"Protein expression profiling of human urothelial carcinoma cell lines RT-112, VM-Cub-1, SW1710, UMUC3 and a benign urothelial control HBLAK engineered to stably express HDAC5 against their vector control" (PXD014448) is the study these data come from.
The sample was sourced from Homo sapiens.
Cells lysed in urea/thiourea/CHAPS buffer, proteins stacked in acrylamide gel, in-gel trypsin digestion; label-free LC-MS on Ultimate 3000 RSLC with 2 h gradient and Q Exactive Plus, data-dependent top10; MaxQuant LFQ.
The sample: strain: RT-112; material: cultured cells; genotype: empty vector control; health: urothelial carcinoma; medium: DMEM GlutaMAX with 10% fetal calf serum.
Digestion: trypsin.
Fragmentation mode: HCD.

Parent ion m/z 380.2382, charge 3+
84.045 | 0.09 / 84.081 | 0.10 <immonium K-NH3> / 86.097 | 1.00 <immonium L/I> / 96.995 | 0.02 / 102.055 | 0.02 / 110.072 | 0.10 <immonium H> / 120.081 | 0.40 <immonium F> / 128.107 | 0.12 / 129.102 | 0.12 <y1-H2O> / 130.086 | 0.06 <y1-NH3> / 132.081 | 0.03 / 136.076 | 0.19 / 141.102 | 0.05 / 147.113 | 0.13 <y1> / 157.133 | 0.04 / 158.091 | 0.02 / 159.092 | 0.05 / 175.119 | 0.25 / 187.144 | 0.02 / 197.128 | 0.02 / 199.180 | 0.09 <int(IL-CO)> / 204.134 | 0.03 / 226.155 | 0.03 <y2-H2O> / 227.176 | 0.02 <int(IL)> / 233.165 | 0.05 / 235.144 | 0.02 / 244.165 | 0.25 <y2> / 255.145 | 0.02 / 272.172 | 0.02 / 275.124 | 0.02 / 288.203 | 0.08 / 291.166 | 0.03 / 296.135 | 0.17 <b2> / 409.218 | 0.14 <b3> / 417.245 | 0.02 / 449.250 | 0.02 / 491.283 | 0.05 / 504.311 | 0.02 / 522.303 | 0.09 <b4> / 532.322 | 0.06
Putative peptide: (cam)-THILLFLPK (very weak, 35%); TH(cam)ILLFLPK (very weak, 35%); something else (very weak, 30%)
The fragments leave the site open.